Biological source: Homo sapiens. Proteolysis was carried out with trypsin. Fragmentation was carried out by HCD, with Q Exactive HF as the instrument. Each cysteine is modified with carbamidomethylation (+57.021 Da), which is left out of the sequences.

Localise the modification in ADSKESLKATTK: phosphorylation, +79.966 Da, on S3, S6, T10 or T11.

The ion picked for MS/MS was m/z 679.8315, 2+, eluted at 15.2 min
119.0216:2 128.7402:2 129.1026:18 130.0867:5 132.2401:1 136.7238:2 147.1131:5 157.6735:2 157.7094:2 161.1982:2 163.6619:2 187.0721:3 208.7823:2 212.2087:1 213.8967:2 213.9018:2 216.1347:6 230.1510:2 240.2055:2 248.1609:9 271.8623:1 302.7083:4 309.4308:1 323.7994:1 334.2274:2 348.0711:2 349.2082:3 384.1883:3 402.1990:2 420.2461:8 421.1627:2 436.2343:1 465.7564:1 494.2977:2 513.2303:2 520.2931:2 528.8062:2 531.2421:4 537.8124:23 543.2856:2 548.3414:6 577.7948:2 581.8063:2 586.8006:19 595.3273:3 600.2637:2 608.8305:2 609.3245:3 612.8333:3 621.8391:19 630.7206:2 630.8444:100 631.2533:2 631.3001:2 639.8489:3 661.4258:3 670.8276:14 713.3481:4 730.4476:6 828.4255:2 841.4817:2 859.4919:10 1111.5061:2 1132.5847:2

The site is S6, that is, ADSKES[+79.9663]LKATTK. b5 at 531.2421, y9(2+) at 543.2856 and y7 at 828.4255: consistent with S6, not with S3. Judged by y3 at 349.2082, y4 at 420.2461 and y5 at 548.3414, the fit is to S6 and not to T10. S6 accounts for y2 at 248.1609, y4 at 420.2461 and y5 at 548.3414, which T11 cannot do.

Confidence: confident, 99%
Fragment matches:
| m/z | ion |
|---|---|
| 129.1026 | y1-18 |
| 130.0867 | y1-17 |
| 147.1131 | y1 |
| 187.0721 | b2 |
| 216.1347 | int(SK) |
| 230.1510 | y2-18 |
| 248.1609 | y2 |
| 349.2082 | y3 |
| 384.1883 | b4-18 |
| 402.1990 | b4 |
| 420.2461 | y4 |
| 494.2977 | y9-98(2+) |
| 513.2303 | b5-18 |
| 531.2421 | b5 |
| 537.8124 | y10-98(2+) |
| 543.2856 | y9(2+) |
| 548.3414 | y5 |
| 577.7948 | y10-18(2+) |
| 586.8006 | y10(2+) |
| 595.3273 | y11-98(2+) |
| 600.2637 | b6-98 |
| 630.8444 | precursor-98(2+) |
| 661.4258 | y6 |
| 670.8276 | precursor-18(2+) |
| 713.3481 | b7-98 |
| 730.4476 | y7-98 |
| 828.4255 | y7 |
| 859.4919 | y8-98 |
| 1111.5061 | b10 |